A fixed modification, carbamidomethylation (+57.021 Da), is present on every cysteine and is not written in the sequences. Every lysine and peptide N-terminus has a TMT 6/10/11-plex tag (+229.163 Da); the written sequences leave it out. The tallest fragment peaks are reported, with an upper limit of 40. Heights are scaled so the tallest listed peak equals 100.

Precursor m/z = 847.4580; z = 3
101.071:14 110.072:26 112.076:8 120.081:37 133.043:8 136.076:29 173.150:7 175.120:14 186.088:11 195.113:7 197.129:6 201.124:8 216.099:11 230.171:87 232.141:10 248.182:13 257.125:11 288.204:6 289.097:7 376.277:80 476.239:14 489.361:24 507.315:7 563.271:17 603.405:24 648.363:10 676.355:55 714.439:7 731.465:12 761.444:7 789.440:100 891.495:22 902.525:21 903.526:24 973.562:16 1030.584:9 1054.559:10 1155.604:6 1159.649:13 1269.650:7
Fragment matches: 376.277 (y1 +K), 489.361 (y2 +I), 603.405 (y3 +N), 731.465 (y4 +Q), 891.495 (y5 +C), 1054.559 (y6 +Y), 1155.604 (y7 +T), 1269.650 (y8 +N), 476.239 (b2 +MD), 563.271 (b3 +S), 676.355 (b4 +L), 789.440 (b5 +L), 902.525 (b6 +I), 973.562 (b7 +A), 1030.584 (b8 +G), 714.439 (y4-NH3), 648.363 (a4), 761.444 (a5), 186.088 (int. GQ), 201.124 (int. SL), 216.099 (int. NT), 257.125 (int. AGQ), 289.097 (int. CQ), 101.071 (imm. Q), 133.043 (imm. C(cam)), 136.076 (imm. Y), 230.171 (whole tag), 903.526 (b6 iso1)
Assignment: MDSLLIAGQINTYCQNIK
Conf.: 99%
Lower-ranked matches: nothing close
Mods: only the fixed ones
Molecular formula: C105[13C]8H188N26[15N]2O33S2
Theoretical neutral mass: 2539.3544 Da
Mass error: -0.9 ppm
Order not fixed by the main ion series: M1-D2, Q9-I10

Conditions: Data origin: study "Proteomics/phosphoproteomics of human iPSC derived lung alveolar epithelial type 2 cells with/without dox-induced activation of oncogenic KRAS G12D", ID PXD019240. The sample is from Homo sapiens. Sample details: strain: iPSC line with NKX2-1 GFP and SFTPC tdTomato reporters; material: iPSC-derived alveolar epithelial type 2 cells; genotype: doxycycline-inducible KRAS G12D in AAVS1; extract: whole proteome; tmt mix: doxycycline vs vehicle. Cleavage enzyme: trypsin. Mass spectrometer: Q Exactive HF-X. Multiply charged fragments may be listed at their singly charged m/z, since the data were charge-deconvoluted.